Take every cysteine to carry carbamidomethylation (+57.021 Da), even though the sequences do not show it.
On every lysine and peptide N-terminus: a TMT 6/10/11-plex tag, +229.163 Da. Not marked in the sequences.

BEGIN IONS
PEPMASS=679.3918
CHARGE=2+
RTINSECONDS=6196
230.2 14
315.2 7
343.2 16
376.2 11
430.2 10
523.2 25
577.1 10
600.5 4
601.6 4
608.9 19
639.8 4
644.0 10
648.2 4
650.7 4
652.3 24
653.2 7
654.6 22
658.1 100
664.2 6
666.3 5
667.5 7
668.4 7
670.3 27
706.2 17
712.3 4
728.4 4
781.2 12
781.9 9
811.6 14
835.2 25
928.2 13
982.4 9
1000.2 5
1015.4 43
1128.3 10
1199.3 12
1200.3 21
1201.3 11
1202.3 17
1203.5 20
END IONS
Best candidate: LSFEEFK
Match confidence: firm, 99%
Mods: only the fixed ones; Molecular formula: C59[13C]8H102N10[15N]2O17; Theoretical neutral mass: 1356.7695 Da; Precursor error: -0.3 ppm; Backbone bonds with an ion: 6 of 6; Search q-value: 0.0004; Protein's organism: Mus musculus; Observed mass: 1356.769 Da; Order taken from the database: none
Assigned peaks: 315.2 (a1) | 343.2 (b1) | 376.2 (y1) | 430.2 (b2) | 523.2 (y2) | 577.1 (b3) | 652.3 (y3) | 653.2 (y3+i) | 670.3 (precursor-H2O(2+)) | 706.2 (b4) | 781.2 (y4) | 835.2 (b5) | 928.2 (y5) | 982.4 (b6) | 1015.4 (y6)

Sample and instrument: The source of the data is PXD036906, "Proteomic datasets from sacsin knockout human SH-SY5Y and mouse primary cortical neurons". The sample under study is from Mus musculus. Protein digestion was performed with trypsin. MS2 fragmentation method: CID. Expect fragment mass errors of up to 0.5 m/z.